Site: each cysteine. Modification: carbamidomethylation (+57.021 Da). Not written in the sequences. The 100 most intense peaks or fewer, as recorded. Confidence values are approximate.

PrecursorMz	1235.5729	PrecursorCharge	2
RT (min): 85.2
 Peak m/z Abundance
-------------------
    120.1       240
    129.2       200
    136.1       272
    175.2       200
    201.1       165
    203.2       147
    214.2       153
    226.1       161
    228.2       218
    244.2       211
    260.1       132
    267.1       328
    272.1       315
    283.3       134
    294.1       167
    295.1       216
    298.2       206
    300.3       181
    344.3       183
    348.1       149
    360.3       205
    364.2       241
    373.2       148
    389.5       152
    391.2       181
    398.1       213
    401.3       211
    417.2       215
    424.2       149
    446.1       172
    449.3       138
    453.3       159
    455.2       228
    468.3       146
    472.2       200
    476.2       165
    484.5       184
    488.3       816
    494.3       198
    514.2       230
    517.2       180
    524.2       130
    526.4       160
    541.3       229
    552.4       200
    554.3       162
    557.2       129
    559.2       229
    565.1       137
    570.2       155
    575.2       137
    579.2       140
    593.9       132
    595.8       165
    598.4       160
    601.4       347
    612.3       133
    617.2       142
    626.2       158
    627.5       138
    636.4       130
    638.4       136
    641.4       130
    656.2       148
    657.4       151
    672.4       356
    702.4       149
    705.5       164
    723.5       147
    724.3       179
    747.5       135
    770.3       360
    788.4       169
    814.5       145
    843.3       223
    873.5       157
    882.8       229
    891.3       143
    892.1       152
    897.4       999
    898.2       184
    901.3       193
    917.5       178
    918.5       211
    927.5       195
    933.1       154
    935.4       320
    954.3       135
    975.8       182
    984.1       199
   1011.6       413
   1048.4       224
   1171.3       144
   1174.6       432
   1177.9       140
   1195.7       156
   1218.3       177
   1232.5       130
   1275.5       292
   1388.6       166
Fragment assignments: imm Y at 136.1, a2 at 267.1, y2 at 272.1, b2 at 295.1, b3-18 at 364.2, y3 at 401.3, y4 at 488.3, a4 at 517.2, y5 at 601.4, y11(2+) at 638.4, y6 at 672.4, b7-18 at 770.3, b7 at 788.4, y8 at 897.4, y8 M+1 at 898.2, b8 at 935.4, y9 at 1011.6, y10 at 1174.6, y12 at 1388.6
Suggested sequence: FFSYGDAM[Oxidation]FITYNPQAISERP, probability 99%
Elemental formula: C114H160N26O34S
Error: +0.1 ppm
Matched intensity: 32%
Cleavages seen: 13 of 20
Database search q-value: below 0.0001
Precursor neutral mass: 2469.131 Da

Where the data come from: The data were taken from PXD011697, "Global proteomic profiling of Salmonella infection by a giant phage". Sample source (organism): Salmonella phage SPN3US. Sample details: material: cells; medium: M9CA medium with glucose. Proteolysis was carried out with trypsin. MS used: Orbitrap Fusion Lumos. Fragment masses are of low resolution, good to about 0.5 m/z.